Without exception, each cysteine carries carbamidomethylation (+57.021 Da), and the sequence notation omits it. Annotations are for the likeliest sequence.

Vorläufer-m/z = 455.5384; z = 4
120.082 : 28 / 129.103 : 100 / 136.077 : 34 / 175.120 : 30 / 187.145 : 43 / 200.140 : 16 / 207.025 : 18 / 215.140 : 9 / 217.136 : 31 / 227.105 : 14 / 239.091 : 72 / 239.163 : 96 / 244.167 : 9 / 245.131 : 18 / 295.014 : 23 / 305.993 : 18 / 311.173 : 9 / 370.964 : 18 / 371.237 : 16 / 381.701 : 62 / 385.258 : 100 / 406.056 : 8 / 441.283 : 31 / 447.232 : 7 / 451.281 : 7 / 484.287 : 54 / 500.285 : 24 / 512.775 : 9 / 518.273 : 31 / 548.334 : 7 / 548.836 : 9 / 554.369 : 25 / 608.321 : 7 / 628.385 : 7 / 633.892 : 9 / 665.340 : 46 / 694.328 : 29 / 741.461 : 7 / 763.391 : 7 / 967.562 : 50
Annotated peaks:
mz,ion
175.12,y1 +R
385.26,y3 +PI
500.29,y4 +D
628.39,y5 +K
741.46,y6 +L
371.24,y6^2
967.56,y8 +PE
484.29,y8^2
548.33,y9^2 +K
200.14,b2 +KA
441.28,b4 +QI
554.37,b5 +L
311.17,b3-17
451.28,precursor-17^4
548.84,y9^2 M+1
Candidate: KAQILVAKPELKDPIR [0.99]
Modified residues: none | Formula: C83H147N23O22 | Matched intensity: 35% | Source protein: Chromobox protein homolog 2 (CBX2, Q14781) | Position in protein: 146-161 | Organism: Homo sapiens | Neutral mass: 1818.124 Da

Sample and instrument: The sample comes from Homo sapiens. The digestion used trypsin. Fragmented by HCD.